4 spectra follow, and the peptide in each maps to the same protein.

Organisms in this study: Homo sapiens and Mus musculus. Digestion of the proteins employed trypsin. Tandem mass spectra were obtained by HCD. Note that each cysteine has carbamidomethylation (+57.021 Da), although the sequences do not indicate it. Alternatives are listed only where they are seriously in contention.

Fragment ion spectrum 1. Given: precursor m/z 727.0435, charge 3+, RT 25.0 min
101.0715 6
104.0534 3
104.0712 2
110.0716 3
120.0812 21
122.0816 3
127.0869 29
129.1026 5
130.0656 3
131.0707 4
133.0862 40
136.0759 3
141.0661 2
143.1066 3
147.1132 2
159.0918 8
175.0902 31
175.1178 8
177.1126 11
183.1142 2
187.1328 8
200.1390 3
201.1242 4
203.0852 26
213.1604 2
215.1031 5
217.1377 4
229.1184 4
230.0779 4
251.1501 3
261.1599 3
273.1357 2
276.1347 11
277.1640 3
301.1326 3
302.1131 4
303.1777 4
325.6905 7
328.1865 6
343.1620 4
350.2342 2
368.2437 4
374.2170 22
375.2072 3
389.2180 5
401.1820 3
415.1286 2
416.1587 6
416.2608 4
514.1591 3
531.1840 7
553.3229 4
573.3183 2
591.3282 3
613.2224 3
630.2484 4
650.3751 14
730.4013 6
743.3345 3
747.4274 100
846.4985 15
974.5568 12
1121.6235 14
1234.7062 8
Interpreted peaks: 175.1178 y1 +R; 303.1777 y2 +Q; 416.2608 y3 +I; 553.3229 y4 +H; 277.1640 y4^2+; 650.3751 y5 +P; 325.6905 y5^2+; 747.4274 y6 +P; 374.2170 y6^2+; 846.4985 y7 +V; 974.5568 y8 +Q; 1121.6235 y9 +F; 1234.7062 y10 +L; 203.0852 b2 +AM; 730.4013 y6-NH3; 175.0902 a2; 201.1242 int(ID-CO); 213.1604 int(VL); 215.1031 int(DV); 229.1184 int(ID); 230.0779 int(DN); 251.1501 int(HI); 261.1599 int(LF); 273.1357 int(NW-CO); 276.1347 int(FQ); 301.1326 int(NW); 302.1131 int(WD); 328.1865 int(DVL); 343.1620 int(IDN); 389.2180 int(LFQ); 401.1820 int(WDV); 416.1587 int(DNW); 531.1840 int(DNWD); 573.3183 int(PPHIQ); 101.0715 Imm-Q; 104.0534 Imm-M; 110.0716 Imm-H; 120.0812 Imm-F; 159.0918 Imm-W
First choice: AMIDNWDVLFQVPPHIQR
Probability correct: 0.99

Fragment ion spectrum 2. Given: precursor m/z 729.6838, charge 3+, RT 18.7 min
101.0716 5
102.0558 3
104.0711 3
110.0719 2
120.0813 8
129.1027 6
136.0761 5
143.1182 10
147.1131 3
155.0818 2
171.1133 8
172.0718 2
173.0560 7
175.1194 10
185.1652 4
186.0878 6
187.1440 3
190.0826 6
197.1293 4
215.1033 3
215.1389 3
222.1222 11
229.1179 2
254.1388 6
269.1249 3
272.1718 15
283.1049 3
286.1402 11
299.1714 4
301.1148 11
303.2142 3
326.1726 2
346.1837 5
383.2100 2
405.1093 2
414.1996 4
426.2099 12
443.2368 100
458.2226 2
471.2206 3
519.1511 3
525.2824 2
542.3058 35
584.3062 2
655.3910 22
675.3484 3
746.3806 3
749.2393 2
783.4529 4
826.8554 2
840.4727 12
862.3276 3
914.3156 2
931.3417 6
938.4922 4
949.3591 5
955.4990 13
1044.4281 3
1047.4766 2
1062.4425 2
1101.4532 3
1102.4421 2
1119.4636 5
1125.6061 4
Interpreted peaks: 175.1194 y1 +R; 346.1837 y3 +GN; 443.2368 y4 +P; 222.1222 y4^2+; 542.3058 y5 +V; 655.3910 y6 +L; 783.4529 y7 +Q; 840.4727 y8 +G; 955.4990 y9 +D; 1125.6061 y11 +GI; 215.1389 b2 +IT; 458.2226 b4 +EN; 862.3276 b7 +CED; 949.3591 b8 +S; 1062.4425 b9 +I; 1119.4636 b10 +G; 426.2099 y4-NH3; 525.2824 y5-NH3; 197.1293 b2-H2O; 326.1726 b3-H2O; 931.3417 b8-H2O; 1044.4281 b9-H2O; 1101.4532 b10-H2O; 1102.4421 b10-NH3; 187.1440 a2; 143.1182 int(IG-CO); 155.0818 int(PG); 171.1133 int(IG); 172.0718 int(GN); 173.0560 int(DG); 186.0878 int(GQ); 229.1179 int(ID); 269.1249 int(PGN); 286.1402 int(GID); 299.1714 int(GQL); 301.1148 int(DGQ); 405.1093 int(CED); 414.1996 int(IDGQ); 519.1511 int(NCED); 101.0716 Imm-Q; 102.0558 Imm-E
First choice: ITENCEDSIGIDGQLVPGNR
Probability correct: 0.99

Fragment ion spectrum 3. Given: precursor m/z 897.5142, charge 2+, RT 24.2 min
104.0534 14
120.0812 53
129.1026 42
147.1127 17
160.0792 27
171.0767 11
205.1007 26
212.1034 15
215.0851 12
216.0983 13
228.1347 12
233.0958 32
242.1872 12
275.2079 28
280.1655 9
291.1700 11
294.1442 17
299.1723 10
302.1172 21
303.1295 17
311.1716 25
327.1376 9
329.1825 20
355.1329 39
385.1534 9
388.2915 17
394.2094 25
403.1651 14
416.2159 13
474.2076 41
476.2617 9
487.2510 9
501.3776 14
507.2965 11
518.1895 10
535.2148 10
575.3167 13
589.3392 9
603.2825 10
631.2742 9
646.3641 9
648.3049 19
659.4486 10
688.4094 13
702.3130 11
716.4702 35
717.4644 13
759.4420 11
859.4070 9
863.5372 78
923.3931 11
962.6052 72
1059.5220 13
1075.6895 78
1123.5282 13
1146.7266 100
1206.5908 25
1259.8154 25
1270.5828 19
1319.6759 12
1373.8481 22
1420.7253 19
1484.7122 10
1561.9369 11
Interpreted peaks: 147.1127 y1 +K; 275.2079 y2 +K; 388.2915 y3 +L; 501.3776 y4 +L; 659.4486 y6 +SA; 716.4702 y7 +G; 863.5372 y8 +F; 962.6052 y9 +V; 1075.6895 y10 +L; 1146.7266 y11 +A; 1259.8154 y12 +L; 1373.8481 y13 +N; 1561.9369 y15 +ST; 233.0958 b2 +MT; 535.2148 b5 +STN; 648.3049 b6 +L; 129.1026 y1-H2O; 215.0851 b2-H2O; 302.1172 b3-H2O; 403.1651 b4-H2O; 518.1895 b5-NH3; 631.2742 b6-NH3; 702.3130 b7-NH3; 205.1007 a2; 216.0983 int(TN); 228.1347 int(NL); 242.1872 int(LK); 299.1723 int(NLA); 303.1295 int(STN); 311.1716 int(TNL-H2O); 329.1825 int(TNL); 416.2159 int(STNL); 104.0534 Imm-M; 120.0812 Imm-F
First choice: MTSTNLALVFGSALLKK
Probability correct: 0.99

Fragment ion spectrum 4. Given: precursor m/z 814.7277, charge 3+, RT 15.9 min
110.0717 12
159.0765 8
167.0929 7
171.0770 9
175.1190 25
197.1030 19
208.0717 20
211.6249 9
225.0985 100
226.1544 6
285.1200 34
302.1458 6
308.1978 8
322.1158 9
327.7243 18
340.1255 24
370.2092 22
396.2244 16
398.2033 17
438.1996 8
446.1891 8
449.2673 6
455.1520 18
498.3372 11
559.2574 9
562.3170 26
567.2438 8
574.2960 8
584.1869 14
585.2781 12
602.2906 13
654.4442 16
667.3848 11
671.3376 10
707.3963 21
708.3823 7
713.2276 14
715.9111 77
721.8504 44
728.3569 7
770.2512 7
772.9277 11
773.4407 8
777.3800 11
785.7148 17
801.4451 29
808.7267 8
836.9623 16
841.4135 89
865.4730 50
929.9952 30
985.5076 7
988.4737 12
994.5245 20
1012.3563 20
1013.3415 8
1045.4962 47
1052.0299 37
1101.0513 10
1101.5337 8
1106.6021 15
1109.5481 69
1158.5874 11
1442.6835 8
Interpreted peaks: 175.1190 y1 +R; 498.3372 y4 +PLL; 654.4442 y5 +R; 327.7243 y5^2+; 449.2673 y7^2+ +QD; 562.3170 y9^2+ +PE; 667.3848 y11^2+ +PI; 715.9111 y12^2+ +P; 772.9277 y13^2+ +N; 801.4451 y14^2+ +G; 836.9623 y15^2+ +A; 865.4730 y16^2+ +G; 929.9952 y17^2+ +E; 994.5245 y18^2+ +E; 1052.0299 y19^2+ +D; 1109.5481 y20^2+ +D; 785.7148 y21^3+ +H; 225.0985 b2 +SH; 340.1255 b3 +D; 455.1520 b4 +D; 584.1869 b5 +E; 770.2512 b7 +EG; 1012.3563 b10 +AGN; 1106.6021 y9-NH3; 707.3963 y12-NH3^2+; 985.5076 y18-H2O^2+; 322.1158 b3-H2O; 197.1030 a2; 808.7267 precursor-H2O^3+; 308.1978 int(PPI); 110.0717 Imm-H
First choice: SHDDEEGAGNPPIPEQDRPLLR
Probability correct: 0.99

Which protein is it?
Rho GTPase-activating protein 36 (ARHGAP36, Q6ZRI8, Homo sapiens).

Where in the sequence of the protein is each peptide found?
ITENCEDSIGIDGQLVPGNR (354-373), MTSTNLALVFGSALLKK (374-390), AMIDNWDVLFQVPPHIQR (417-434), SHDDEEGAGNPPIPEQDRPLLR (510-531).

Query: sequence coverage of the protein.
Of 547 residues, they cover 77 (14%).